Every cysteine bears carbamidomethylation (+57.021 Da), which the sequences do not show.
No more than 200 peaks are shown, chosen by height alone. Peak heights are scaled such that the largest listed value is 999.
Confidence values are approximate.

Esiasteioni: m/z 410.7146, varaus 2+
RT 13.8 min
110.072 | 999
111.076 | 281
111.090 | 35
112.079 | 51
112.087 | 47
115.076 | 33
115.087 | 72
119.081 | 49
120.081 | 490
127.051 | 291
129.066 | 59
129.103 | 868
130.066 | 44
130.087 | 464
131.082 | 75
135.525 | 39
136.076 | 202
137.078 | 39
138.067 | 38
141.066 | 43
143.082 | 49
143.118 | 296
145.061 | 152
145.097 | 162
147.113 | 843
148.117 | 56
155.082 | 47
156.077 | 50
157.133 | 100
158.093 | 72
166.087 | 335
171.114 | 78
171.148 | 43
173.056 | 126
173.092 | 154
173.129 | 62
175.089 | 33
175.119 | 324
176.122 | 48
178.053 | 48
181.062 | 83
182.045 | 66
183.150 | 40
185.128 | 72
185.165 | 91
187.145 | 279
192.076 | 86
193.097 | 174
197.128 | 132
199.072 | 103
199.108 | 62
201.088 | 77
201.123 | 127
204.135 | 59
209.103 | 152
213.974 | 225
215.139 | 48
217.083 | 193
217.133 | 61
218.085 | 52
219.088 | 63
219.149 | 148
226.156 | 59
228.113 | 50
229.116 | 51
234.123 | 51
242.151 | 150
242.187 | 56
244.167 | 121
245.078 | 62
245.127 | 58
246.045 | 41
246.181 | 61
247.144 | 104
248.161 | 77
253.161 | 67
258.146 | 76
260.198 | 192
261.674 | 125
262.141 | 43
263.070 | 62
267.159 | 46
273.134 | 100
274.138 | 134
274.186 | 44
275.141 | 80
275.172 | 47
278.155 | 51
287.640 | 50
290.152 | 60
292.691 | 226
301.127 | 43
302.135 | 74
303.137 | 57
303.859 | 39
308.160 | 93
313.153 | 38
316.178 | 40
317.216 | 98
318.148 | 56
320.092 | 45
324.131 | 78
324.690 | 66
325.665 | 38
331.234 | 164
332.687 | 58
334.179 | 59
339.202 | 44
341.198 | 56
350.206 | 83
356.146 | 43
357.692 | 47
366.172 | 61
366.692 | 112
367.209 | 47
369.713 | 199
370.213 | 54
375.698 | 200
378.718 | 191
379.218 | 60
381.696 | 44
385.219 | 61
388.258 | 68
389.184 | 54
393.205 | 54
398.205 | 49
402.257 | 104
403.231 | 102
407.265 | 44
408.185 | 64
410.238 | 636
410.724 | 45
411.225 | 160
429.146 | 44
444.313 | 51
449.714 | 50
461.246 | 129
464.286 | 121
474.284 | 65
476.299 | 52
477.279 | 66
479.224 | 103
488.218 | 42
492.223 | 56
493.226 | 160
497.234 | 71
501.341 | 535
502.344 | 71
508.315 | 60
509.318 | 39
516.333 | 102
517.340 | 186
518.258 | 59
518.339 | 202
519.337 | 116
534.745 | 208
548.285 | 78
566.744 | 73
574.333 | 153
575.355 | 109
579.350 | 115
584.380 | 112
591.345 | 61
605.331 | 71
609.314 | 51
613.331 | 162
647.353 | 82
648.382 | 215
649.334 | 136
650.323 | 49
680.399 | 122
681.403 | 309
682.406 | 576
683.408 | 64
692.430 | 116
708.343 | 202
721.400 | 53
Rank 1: GDM(ox)GLAIK
How sure: 0.98
Modifications: oxidation on M3
Formula: C34H61N9O12S
Precursor error: -1.7 ppm
Bond coverage: 5 of 7
Protein's organism: Danio rerio
Measured neutral mass: 819.415 Da
Residues whose order the peaks leave open: G1-D2, G4-L5
Matched peaks:
  129.103 y1-H2O
  147.113 y1
  501.341 y5
  130.087 y1-NH3
  292.691 y6-CH4SO 2+
  648.382 y6
  260.198 y2
  378.718 precursor-CH4SO 2+
  331.234 y3
  145.061 a2
  173.056 b2
  584.380 y6-CH4SO
  497.234 b6-CH4SO
  502.344 y5 isotope
  324.690 y6 2+
  379.218 precursor-CH4SO 2+ isotope
  242.187 y2-H2O
  148.117 y1 isotope
  320.092 b3
  316.178 y6-NH3 2+

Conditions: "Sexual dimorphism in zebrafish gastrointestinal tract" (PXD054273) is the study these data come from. Sample source (organism): Danio rerio. Conditions of this sample: material: gastrointestinal tract. The digestion used trypsin. Measured on Q Exactive HF (HCD).